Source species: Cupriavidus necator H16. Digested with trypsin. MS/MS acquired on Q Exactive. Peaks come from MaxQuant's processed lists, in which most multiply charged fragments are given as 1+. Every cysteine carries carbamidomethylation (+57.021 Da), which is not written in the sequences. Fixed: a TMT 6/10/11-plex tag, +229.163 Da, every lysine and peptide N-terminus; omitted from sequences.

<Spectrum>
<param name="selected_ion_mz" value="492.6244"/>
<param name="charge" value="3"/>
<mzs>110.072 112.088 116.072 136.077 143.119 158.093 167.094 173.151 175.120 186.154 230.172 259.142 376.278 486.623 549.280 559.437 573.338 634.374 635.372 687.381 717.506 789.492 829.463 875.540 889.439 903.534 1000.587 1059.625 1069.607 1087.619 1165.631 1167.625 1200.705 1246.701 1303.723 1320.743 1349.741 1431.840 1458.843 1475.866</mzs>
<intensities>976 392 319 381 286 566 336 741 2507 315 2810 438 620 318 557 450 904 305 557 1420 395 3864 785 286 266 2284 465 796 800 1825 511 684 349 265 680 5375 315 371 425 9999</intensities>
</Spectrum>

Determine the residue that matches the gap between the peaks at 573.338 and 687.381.
Gap: 114.043 | Match: asparagine (N) | Residue mass: 114.043

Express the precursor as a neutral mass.
A neutral mass of 1474.851 Da follows from (m/z − 1.00728) × 3.

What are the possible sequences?
KSDNPSITR (confidence 99%)

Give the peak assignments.
Imm-R-NH3 112.088
y1-NH3 158.093
y1 175.120
intact tag 230.172
y2-NH3 259.142
p-H2O+++ 486.623
a1 559.437
y5 573.338
y6 687.381
b3 789.492
a4 875.540
y8 889.439
b4 903.534
b5 1000.587
a6 1059.625
b6-H2O 1069.607
b6 1087.619
b7 1200.705
p 1475.866

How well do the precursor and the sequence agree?
A theoretical m/z of 492.6243 puts the error at +0.3 ppm.

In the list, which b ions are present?
b3, b4, b5, b6 and b7.